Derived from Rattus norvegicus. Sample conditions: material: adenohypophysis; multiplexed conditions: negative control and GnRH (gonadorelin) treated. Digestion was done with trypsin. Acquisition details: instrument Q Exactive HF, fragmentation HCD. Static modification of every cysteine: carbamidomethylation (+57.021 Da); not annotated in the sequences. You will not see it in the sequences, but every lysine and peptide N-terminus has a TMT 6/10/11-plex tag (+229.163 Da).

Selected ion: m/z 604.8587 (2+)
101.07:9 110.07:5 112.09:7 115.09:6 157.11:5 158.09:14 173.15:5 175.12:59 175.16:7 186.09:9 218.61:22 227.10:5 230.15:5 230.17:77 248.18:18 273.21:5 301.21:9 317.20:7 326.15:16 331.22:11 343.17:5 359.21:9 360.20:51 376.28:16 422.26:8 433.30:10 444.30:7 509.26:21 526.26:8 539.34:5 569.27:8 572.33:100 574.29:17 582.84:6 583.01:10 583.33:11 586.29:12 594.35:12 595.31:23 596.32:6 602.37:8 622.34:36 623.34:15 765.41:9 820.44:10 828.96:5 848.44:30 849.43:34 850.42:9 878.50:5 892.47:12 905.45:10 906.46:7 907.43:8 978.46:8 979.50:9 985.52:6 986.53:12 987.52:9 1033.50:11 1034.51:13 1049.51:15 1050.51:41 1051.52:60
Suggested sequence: TLTCAGK
Assignment confidence: probable
Modifications: only the fixed ones; Elemental formula: C46[13C]8H95N11[15N]2O15S; Monoisotopic mass: 1207.7000 Da; Error: +2.3 ppm; Intensity explained: 13%; Bond coverage: 4 of 6; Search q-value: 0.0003; Neutral mass: 1207.703 Da
Marked peaks:
101.07 9 ?
110.07 5 ?
112.09 7 ?
115.09 6 ?
157.11 5 ?
158.09 14 ?
173.15 5 ?
175.12 59 ?
175.16 7 ?
186.09 9 ?
218.61 22 ?
227.10 5 ?
230.15 5 ?
230.17 77 intact tag
248.18 18 ?
273.21 5 ?
301.21 9 ?
317.20 7 ?
326.15 16 ?
331.22 11 b1
343.17 5 ?
359.21 9 ?
360.20 51 ?
376.28 16 y1
422.26 8 ?
433.30 10 y2
444.30 7 b2
509.26 21 ?
526.26 8 ?
539.34 5 ?
569.27 8 ?
572.33 100 ?
574.29 17 ?
582.84 6 ?
583.01 10 ?
583.33 11 ?
586.29 12 ?
594.35 12 ?
595.31 23 ?
596.32 6 ?
602.37 8 ?
622.34 36 ?
623.34 15 ?
765.41 9 y5
820.44 10 ?
828.96 5 ?
848.44 30 ?
849.43 34 ?
850.42 9 ?
878.50 5 y6
892.47 12 ?
905.45 10 ?
906.46 7 ?
907.43 8 ?
978.46 8 ?
979.50 9 ?
985.52 6 ?
986.53 12 ?
987.52 9 ?
1033.50 11 ?
1034.51 13 ?
1049.51 15 ?
1050.51 41 ?
1051.52 60 ?